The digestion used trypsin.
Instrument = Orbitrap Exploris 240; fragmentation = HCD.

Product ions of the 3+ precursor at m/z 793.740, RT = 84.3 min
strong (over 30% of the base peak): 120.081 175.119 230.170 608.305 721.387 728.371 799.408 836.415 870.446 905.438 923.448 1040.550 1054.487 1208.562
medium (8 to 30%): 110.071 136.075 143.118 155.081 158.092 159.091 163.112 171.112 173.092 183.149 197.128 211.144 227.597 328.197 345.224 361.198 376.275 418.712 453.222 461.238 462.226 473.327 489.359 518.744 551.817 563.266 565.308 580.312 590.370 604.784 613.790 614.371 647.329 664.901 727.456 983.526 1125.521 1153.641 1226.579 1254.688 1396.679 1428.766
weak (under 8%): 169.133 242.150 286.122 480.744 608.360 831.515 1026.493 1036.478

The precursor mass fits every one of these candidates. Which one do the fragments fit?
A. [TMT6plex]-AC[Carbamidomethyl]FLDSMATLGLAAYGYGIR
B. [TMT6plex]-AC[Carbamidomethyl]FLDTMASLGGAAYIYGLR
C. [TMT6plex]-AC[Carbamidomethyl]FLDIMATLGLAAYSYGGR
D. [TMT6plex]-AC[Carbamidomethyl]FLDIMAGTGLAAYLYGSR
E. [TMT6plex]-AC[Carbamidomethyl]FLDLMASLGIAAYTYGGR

Candidate A: [TMT6plex]-AC[Carbamidomethyl]FLDSMATLGLAAYGYGIR. Matched b and y ions by option: 19 for A, 11 for B, 5 for C, 5 for D and 5 for E.

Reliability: near certain, 99%
Labelled peaks:
* 1040.550 = y10
* 923.448 = b6
* 836.415 = b5
* 870.446 = y8
* 799.408 = y7
* 608.305 = b3
* 905.438 = b6-H2O
* 1054.487 = b7
* 728.371 = y6
* 120.081 = immonium F
* 175.119 = y1
* 721.387 = b4
* 230.170 = whole tag
* 1208.562 = b9-H2O
* 565.308 = y5
* 983.526 = y9
* 136.075 = immonium Y
* 1125.521 = b8
* 461.238 = b2
* 143.118 = internal LG-CO
* 345.224 = y3
* 1153.641 = y11
* 1254.688 = y12
* 328.197 = y3-NH3
* 155.081 = internal AT-H2O
* 173.092 = internal AT
* 1226.579 = b9
* 158.092 = y1-NH3
* 1396.679 = b11
* 171.112 = internal LG
* 580.312 = a3
* 1026.493 = a7
* 242.150 = internal GLA
* 1036.478 = b7-H2O